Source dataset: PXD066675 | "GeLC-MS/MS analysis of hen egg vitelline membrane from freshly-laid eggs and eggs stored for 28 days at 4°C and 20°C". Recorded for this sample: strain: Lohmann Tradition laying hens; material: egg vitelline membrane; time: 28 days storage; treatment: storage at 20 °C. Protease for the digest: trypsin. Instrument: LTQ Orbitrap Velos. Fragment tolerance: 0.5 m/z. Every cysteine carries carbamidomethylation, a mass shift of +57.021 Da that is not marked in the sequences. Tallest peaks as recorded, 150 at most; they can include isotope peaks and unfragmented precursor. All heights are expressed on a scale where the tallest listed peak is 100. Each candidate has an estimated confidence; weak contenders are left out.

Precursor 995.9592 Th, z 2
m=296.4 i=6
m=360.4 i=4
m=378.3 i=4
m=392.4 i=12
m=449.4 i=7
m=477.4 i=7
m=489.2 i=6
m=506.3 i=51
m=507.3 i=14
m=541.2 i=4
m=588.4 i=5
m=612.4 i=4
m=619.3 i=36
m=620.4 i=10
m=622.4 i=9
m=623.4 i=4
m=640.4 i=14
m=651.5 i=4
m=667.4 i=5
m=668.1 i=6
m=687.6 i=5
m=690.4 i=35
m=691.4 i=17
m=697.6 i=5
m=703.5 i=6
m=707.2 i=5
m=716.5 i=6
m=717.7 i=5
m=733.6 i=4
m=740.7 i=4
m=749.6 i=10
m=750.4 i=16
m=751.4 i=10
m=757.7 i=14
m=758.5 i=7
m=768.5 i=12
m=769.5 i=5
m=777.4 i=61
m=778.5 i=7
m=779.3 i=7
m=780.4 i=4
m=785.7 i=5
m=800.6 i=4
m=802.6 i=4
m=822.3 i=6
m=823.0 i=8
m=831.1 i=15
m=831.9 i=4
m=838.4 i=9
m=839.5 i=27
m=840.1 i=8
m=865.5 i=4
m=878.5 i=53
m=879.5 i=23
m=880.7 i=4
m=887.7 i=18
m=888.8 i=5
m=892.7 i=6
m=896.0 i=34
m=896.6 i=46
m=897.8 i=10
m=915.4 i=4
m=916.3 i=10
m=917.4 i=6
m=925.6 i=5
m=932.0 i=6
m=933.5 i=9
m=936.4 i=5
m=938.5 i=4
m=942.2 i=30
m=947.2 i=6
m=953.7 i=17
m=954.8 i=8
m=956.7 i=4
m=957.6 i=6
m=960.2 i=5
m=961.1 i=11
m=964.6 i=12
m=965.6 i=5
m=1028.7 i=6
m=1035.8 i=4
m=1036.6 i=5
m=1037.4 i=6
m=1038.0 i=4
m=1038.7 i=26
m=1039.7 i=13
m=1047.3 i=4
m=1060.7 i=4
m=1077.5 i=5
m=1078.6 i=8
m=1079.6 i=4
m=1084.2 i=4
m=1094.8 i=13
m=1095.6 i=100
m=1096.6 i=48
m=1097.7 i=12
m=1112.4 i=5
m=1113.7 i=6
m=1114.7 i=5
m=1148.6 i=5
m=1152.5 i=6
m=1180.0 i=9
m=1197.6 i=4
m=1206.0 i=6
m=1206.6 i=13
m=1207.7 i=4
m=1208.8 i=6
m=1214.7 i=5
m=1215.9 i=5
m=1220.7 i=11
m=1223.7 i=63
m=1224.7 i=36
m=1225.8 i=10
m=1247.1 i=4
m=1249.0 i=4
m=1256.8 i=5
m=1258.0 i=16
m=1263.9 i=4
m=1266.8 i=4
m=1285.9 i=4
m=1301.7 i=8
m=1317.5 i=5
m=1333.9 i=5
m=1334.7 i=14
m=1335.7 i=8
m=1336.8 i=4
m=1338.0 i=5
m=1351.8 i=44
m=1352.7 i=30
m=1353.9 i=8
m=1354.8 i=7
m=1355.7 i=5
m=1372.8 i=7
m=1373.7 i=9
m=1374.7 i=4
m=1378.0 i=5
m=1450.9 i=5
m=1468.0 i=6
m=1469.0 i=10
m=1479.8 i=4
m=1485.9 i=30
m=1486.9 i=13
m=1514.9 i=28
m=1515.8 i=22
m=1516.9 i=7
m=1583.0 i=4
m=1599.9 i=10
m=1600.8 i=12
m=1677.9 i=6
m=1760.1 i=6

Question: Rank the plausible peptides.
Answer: VTLYYQQGCTSALNCGR
How sure: secure
Runners-up: none found

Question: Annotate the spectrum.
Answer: b3-H2O+ 296.4 | y3+ 392.4 | a4+ 449.4 | b4+ 477.4 | y4+ 506.3 | y4+ M+1 507.3 | y5+ 619.3 | y5+ M+1 620.4 | b5-H2O+ 622.4 | b5-H2O+ M+1 623.4 | b5+ 640.4 | y6+ 690.4 | y6+ M+1 691.4 | b6-H2O+ 750.4 | b6+ 768.5 | b6+ M+1 769.5 | y7+ 777.4 | y7+ M+1 778.5 | y14++ 839.5 | y8+ 878.5 | y15++ 896.0 | b7+ 896.6 | b7+ M+1 897.8 | b8+ 953.7 | b8+ M+1 954.8 | y9+ 1038.7 | y9+ M+1 1039.7 | y10-H2O+ 1077.5 | y10-NH3+ 1078.6 | y10-NH3+ M+1 1079.6 | y10+ 1095.6 | y10+ M+1 1096.6 | b9+ 1113.7 | b9+ M+1 1114.7 | b10-NH3+ 1197.6 | y11-NH3+ 1206.6 | y11-NH3+ M+1 1207.7 | b10+ 1214.7 | y11+ 1223.7 | y11+ M+1 1224.7 | b11+ 1301.7 | y12-NH3+ 1334.7 | y12-NH3+ M+1 1335.7 | y12+ 1351.8 | y12+ M+1 1352.7 | b12+ 1372.8 | b13+ 1485.9 | b13+ M+1 1486.9 | y13+ 1514.9 | y13+ M+1 1515.8 | b14+ 1599.9 | y14+ 1677.9 | b15+ 1760.1

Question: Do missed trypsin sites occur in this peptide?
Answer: No site was missed.

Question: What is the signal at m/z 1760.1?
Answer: m/z 1760.1 is due to b15+, that is, the first 15 residues (VTLYYQQGCTSALNC), charge 1+.